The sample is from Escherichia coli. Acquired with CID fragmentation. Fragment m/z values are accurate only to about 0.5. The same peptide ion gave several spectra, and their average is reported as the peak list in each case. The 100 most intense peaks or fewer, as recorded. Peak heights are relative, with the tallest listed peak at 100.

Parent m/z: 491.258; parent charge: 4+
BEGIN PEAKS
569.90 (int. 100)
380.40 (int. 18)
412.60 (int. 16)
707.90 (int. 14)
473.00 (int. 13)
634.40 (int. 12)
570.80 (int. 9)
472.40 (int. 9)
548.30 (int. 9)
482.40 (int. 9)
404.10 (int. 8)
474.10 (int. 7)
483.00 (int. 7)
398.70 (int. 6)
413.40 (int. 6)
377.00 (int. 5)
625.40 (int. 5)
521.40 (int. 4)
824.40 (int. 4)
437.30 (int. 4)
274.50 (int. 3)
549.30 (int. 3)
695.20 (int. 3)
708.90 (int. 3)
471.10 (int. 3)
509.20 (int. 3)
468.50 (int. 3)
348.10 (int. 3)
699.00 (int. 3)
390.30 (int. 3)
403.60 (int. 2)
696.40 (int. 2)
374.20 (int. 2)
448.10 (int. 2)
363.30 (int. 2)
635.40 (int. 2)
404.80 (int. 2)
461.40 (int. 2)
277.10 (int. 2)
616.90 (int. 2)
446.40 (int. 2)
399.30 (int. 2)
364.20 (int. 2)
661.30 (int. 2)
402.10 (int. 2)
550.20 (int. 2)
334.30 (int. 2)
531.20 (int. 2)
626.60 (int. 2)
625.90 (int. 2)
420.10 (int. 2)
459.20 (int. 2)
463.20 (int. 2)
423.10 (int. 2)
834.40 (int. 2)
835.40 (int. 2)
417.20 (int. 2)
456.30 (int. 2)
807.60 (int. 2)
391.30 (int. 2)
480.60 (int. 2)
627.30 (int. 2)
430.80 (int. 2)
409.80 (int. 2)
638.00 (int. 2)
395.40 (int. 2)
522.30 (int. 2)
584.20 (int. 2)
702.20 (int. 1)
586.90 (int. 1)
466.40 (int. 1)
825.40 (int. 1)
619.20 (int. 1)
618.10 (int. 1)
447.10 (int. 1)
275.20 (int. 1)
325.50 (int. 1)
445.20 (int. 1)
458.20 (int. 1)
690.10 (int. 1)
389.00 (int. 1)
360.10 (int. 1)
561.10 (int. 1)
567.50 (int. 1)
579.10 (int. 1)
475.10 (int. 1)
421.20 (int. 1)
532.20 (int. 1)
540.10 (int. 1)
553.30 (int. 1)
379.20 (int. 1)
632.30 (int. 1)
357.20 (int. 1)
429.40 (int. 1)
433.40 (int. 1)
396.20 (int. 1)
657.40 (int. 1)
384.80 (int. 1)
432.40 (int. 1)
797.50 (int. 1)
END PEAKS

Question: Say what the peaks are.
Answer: y(4) at 482.40, y(8)++ at 473.00, y(9)++ at 521.40, y(10)++ at 569.90, y(10)+++ at 380.40, y(11)++ at 634.40, y(12)++ at 707.90, y(12)+++ at 472.40, b(3) at 363.30, b(5) at 548.30, b(7) at 824.40, b(7)++ at 412.60, b(5) isotope at 549.30, b(7) isotope at 825.40

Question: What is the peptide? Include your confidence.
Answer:
  KAYGQFEPPALYDHVVK | 0.99

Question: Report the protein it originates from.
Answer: Ribonucleoside-diphosphate reductase 1 subunit alpha (nrdA, P00452), residues 92 to 108.

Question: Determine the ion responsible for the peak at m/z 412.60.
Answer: Peak m/z 412.60 -> b(7)++: the first 7 residues (KAYGQFE), charge 2+.

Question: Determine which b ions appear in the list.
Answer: b3, b5 and b7.

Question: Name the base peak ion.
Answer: The signal at m/z 569.90 corresponds to y(10)++, namely the last 10 residues (PPALYDHVVK), charge 2+.